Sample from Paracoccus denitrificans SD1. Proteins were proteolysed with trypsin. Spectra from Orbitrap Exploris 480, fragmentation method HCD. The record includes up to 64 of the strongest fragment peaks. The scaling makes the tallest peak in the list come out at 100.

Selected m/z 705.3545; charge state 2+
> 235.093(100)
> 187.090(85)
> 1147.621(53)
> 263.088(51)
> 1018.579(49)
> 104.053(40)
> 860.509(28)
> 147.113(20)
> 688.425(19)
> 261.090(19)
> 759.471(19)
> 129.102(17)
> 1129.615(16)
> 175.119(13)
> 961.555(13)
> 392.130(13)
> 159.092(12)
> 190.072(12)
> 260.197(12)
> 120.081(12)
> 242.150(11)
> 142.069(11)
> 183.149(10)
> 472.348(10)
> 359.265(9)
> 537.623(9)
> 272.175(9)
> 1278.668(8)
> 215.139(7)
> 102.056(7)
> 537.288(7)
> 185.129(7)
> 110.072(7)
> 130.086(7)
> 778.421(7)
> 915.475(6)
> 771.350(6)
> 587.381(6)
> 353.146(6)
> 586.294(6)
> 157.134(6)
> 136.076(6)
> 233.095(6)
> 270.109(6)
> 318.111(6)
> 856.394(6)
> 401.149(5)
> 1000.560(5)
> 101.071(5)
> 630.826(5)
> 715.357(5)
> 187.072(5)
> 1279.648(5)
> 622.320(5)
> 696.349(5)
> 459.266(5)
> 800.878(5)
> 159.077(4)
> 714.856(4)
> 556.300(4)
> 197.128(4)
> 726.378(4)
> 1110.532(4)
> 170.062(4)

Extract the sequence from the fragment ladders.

Precursor: m/z 705.3545; charge: 2+; neutral mass: 1408.694 Da.

y ions: C-terminus first, starting mass water plus a proton (19.018):
y1 147.113: +128.095 = K
y2 260.197: +113.084 = L/I
y3 359.265: +99.068 = V
y4 472.348: +113.083 = L/I
y5 587.381: +115.033 = D
y6 688.425: +101.044 = T
y8 860.509: +172.084 = a gap consistent with A + T
y9 961.555: +101.046 = T
y10 1018.579: +57.024 = G
y11 1147.621: +129.042 = E
y12 1278.668: +131.047 = M
Last y ion to whole peptide (MH+): 131.03 = M

The b ions, taken from the N-terminus, build up from a proton (1.007):
b2 263.088: +262.081 = a gap consistent with D + F, or D + M(+15.99), or M + M
b3 392.130: +129.042 = E

That gives MMEGT{172.084}TDLVLK; these steps do not settle the rest. Leu and Ile weigh the same, so both are written L.

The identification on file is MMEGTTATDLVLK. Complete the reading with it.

TA weighs 172.085, for the gap of 172.084.
Total: 1408.694 Da calculated, 1408.694 Da from the precursor.

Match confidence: 99%
Ion assignments: Imm-E (102.056), Imm-M (104.053), y1-H2O (129.102), y1-NH3 (130.086), y1 (147.113), GT internal (159.077), EG internal (187.072), ME-CO internal (233.095), a2 (235.093), y2 (260.197), ME internal (261.090), b2 (263.088), MEG internal (318.111), y3 (359.265), b3 (392.130), y4 (472.348), y5 (587.381), y12-H2O²⁺ (630.826), y6 (688.425), precursor-H2O²⁺ (696.349), y8 (860.509), y9 (961.555), y10-H2O (1000.560), y10 (1018.579), y11-H2O (1129.615), y11 (1147.621), y12 (1278.668)